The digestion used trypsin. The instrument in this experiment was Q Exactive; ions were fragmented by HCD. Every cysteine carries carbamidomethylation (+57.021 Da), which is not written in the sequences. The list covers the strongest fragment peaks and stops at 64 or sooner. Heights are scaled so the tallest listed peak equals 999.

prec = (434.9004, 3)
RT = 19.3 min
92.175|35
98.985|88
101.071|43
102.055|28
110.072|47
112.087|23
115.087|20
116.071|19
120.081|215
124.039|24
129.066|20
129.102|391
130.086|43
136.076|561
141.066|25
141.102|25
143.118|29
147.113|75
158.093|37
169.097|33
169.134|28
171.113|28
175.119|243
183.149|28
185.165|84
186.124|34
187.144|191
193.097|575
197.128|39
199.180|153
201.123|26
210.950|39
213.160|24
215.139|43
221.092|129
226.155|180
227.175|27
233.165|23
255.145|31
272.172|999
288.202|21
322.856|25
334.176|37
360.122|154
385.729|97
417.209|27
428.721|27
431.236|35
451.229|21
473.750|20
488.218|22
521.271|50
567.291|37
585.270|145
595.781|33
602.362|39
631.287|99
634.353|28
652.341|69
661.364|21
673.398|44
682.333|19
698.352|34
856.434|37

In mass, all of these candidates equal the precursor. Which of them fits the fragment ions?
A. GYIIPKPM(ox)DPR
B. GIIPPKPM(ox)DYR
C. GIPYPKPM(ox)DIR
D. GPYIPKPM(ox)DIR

A, namely GYIIPKPM(ox)DPR. How many b and y ions does each candidate match? 7 for A, 2 for B, 4 for C and 3 for D.

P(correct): 99%
Peaks accounted for:
imm R-NH3: 112.087
imm Y: 136.076
y1-NH3+: 158.093
y1+: 175.119
a2+: 193.097
internal II-CO: 199.180
b2+: 221.092
internal PK: 226.155
internal II: 227.175
y2-NH3+: 255.145
y2+: 272.172
b3+: 334.176
internal PM(ox)D: 360.122
y7++: 428.721
internal KPM(ox)D: 488.218
y5-CH4SO+: 567.291
internal PKPM(ox)D: 585.270
y5+: 631.287
y7+: 856.434